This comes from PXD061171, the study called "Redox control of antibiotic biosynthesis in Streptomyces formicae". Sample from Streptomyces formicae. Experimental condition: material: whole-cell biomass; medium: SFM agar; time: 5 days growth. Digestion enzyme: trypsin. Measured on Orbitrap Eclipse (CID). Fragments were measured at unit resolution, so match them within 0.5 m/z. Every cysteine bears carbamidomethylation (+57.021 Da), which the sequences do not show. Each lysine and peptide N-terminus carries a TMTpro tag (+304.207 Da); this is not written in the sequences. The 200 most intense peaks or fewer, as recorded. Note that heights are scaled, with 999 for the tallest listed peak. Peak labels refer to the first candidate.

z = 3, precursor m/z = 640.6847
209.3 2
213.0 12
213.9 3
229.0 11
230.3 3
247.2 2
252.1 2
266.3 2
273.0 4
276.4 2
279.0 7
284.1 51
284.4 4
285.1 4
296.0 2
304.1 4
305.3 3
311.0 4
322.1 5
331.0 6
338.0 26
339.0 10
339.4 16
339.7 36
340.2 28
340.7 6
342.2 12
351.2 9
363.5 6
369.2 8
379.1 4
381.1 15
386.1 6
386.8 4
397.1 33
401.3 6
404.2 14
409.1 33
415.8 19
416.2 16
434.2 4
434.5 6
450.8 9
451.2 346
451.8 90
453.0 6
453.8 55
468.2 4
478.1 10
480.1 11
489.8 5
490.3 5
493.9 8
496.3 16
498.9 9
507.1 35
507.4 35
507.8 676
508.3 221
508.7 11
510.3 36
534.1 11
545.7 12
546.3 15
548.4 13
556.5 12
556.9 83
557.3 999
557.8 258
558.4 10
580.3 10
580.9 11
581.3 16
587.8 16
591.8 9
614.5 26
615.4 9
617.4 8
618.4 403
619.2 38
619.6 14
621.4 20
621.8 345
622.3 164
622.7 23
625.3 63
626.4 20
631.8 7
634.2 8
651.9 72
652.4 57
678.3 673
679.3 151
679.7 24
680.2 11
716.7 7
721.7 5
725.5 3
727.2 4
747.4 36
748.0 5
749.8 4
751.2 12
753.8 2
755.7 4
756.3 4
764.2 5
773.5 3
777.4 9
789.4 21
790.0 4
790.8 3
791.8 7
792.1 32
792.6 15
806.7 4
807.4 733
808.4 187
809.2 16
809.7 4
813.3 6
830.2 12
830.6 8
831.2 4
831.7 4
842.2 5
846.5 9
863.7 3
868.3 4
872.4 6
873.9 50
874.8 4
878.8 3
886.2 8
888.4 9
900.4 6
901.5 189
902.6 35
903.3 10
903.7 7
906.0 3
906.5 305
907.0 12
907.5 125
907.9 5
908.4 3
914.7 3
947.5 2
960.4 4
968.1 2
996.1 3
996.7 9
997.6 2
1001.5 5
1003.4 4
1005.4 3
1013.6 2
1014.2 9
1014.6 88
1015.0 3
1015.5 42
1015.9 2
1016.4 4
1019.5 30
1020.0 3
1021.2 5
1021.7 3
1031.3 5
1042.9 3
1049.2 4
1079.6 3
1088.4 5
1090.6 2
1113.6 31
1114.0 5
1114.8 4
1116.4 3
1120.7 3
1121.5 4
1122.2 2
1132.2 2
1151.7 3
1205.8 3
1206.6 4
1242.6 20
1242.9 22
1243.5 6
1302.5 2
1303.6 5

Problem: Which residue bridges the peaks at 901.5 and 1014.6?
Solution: The interval measures 113.1 and matches leucine or isoleucine (L/I), residue mass 113.1.

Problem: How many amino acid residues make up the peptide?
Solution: Residue count: 15.

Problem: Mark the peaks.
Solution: y6(2+) = 339.7; y3 = 409.1; b6(2+) = 451.2; y8(2+) = 453.8; b7(2+) = 507.8; y9(2+) = 510.3; b8(2+) = 557.3; b3 = 618.4; b9(2+) = 621.8; y12(2+) = 651.9; y6 = 678.3; y6 M+1 = 679.3; b12-18(2+) = 747.4; y7-18 = 789.4; b13(2+) = 792.1; y7 = 807.4; y7 M+1 = 808.4; b6 = 901.5; b6 M+1 = 902.6; y8 = 906.5; b7 = 1014.6; y9 = 1019.5; b8 = 1113.6

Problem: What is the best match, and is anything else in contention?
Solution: DVVPDALVEPTAAYR, 0.99

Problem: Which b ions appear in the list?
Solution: b3, b6, b7, b8, b9 and b13.

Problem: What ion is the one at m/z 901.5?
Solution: The peak at m/z 901.5 is assigned to b6, which represents the first 6 residues (DVVPDA), charge 1+.